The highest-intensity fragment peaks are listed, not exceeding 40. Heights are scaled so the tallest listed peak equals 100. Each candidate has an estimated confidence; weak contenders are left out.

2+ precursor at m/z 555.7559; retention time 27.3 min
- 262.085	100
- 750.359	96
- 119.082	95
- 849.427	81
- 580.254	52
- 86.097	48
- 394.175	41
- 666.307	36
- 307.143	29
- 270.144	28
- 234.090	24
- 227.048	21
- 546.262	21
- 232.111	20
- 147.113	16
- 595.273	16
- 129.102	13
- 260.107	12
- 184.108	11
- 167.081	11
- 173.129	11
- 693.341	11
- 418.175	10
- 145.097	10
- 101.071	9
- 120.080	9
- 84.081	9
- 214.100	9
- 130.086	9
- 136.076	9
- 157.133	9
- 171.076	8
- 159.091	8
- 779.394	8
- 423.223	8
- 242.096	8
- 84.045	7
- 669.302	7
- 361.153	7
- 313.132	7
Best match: TC[Carbamidomethyl]VGIWSC[Carbamidomethyl]K
Match confidence: very high, 99%
Close rivals: -
Mods: carbamidomethylation on C2 and carbamidomethylation on C8 | Monoisotopic mass: 1109.4998 Da | Error: -2.3 ppm | Share of listed intensity explained: 62% | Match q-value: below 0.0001 | Protein match: 60S ribosomal protein L37a (NEZAVI_LOCUS9431, A0A9P0HE27) | Location: 50-58 | Taxon: Nezara viridula | Measured neutral mass: 1109.497 Da | Order not fixed by the main ion series: T1-C2
Assignments: 147.113: y1, 307.143: y2, 394.175: y3, 580.254: y4, 693.341: y5, 750.359: y6, 849.427: y7, 262.085: b2, 361.153: b3, 418.175: b4, 129.102: y1-H2O, 130.086: y1-NH3, 234.090: a2, 232.111: int. C[Carbamidomethyl]V-CO, 260.107: int. C[Carbamidomethyl]V, 84.081: imm K-NH3, 86.097: imm L/I, 159.091: imm W

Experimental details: Sample species: Nezara viridula. Experimental condition: material: salivary glands; sex and stage: mature female; extract: soluble protein extract, trypsin digest. Proteins were cut into peptides with trypsin. Instrument used: Q Exactive Plus.